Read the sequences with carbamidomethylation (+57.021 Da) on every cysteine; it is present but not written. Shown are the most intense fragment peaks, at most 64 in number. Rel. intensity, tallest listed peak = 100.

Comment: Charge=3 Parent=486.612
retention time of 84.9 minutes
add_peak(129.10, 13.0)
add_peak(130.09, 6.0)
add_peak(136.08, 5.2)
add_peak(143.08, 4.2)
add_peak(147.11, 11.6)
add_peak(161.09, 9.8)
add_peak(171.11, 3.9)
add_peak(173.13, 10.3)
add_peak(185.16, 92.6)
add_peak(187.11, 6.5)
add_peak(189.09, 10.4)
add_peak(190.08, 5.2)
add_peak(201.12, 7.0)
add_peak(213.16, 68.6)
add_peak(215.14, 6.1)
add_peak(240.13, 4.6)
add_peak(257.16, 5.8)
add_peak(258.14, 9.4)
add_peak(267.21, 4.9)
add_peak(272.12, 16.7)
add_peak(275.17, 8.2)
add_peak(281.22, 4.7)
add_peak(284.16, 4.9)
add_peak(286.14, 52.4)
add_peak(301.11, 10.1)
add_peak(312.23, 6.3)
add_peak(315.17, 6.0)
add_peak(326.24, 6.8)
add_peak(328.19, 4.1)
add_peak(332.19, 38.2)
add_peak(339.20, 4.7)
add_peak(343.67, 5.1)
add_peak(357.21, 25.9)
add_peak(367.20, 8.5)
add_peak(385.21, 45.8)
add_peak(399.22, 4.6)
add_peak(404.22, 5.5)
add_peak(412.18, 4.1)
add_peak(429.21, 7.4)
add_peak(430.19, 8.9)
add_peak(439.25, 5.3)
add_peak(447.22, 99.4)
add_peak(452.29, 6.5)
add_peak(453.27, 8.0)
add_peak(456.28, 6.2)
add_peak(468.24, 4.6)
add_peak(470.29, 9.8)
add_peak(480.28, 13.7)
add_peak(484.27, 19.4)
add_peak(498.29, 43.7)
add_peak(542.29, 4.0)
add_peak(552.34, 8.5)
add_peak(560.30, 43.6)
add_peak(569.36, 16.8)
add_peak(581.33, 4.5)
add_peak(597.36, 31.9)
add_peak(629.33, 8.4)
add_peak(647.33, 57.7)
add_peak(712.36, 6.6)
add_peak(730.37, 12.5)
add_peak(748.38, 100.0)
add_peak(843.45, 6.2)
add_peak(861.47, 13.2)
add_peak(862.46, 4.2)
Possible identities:
1. LVLGDVITSLN(deam)GQK 0.99
Modified residues: deamidation on N11 | Calculated monoisotopic mass: 1456.8137 Da | Explained intensity: 83% | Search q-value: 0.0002 | Protein: PDZ domain-containing protein (AXG93_4280s1190, A0A176WLN3) | Order taken from the database: L1-V2, G4-D5
Assignments: 129.10 y1-H2O; 130.09 y1-NH3; 147.11 y1; 161.09 int. TS-CO; 171.11 int. LG; 173.13 int. SL-CO; 185.16 a2; 189.09 int. TS; 201.12 int. SL; 213.16 b2; 215.14 int. IT; 257.16 y2-H2O; 258.14 y2-NH3; 272.12 int. GDV; 275.17 y2; 286.14 int. LGD; 301.11 int. N(deam)GQ; 315.17 y3-NH3; 326.24 b3; 328.19 int. DVI; 332.19 y3; 385.21 int. VLGD; 429.21 y4-H2O; 430.19 y4-NH3; 447.22 y4; 470.29 a5; 480.28 b5-H2O; 498.29 b5; 560.30 y5; 569.36 a6; 597.36 b6; 629.33 y6-H2O; 647.33 y6; 730.37 y7-H2O; 748.38 y7; 843.45 y8-H2O; 861.47 y8

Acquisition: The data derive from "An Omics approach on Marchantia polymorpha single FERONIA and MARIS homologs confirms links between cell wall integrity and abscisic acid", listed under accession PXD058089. The specimen is from Marchantia polymorpha. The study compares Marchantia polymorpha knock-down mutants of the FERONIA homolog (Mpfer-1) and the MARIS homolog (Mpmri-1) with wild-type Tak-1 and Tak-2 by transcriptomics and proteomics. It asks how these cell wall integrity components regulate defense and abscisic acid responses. enzyme=trypsin. Acquired on Q Exactive Plus with HCD.